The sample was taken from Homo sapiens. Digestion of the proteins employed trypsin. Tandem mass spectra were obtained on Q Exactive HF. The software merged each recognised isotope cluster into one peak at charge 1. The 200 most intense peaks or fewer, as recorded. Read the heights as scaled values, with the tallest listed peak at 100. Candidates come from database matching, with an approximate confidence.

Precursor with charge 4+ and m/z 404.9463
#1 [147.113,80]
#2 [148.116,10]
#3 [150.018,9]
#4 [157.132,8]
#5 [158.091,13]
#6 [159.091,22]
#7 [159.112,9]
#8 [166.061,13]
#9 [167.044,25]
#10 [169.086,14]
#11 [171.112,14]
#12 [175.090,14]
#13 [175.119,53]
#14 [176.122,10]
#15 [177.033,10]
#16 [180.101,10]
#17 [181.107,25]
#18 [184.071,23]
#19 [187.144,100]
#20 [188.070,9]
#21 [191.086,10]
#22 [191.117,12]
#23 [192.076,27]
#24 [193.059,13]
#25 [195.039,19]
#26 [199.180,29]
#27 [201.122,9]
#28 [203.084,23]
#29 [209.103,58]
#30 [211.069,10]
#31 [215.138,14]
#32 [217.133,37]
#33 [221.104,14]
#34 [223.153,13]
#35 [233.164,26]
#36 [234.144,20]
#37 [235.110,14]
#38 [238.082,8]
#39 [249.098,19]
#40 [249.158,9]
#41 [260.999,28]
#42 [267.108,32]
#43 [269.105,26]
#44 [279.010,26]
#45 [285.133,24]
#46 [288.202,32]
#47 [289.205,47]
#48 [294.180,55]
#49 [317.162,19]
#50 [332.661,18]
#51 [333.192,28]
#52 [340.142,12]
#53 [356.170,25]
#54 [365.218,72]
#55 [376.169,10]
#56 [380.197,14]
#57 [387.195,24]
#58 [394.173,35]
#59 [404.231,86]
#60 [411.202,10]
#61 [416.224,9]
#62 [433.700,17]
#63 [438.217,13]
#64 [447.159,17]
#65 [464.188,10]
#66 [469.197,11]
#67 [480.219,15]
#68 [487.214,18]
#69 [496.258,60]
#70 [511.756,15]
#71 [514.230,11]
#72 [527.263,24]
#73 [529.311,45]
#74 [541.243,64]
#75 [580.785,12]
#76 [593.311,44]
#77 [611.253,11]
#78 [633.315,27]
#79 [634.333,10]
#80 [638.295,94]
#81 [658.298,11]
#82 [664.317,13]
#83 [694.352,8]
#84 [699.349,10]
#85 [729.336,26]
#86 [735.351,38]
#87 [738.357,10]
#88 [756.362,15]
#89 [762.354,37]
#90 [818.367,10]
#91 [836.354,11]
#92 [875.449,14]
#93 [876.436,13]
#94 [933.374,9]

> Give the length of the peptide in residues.
The peptide has 14 residues.

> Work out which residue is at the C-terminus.
K (lysine).

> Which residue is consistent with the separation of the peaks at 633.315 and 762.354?
Between the peaks lies a gap of 129.039, matching glutamate (E), for which the residue mass is 129.043.

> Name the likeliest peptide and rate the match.
NNGTAHFLEHMAFK
Estimated probability: 99%

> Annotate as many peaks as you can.
147.113 is y1, 148.116 is y1 isotope, 294.180 is y2, 317.162 is y5^2+, 365.218 is y3, 387.195 is y9^3+, 438.217 is y7^2+, 496.258 is y4, 511.756 is y8^2+, 633.315 is y5, 762.354 is y6, 875.449 is y7

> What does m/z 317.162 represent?
The ion y5^2+ accounts for m/z 317.162: the last 5 residues (HMAFK), charge 2+.

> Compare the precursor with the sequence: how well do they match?
Taking 404.9464 as the calculated m/z, the error equals -0.3 ppm.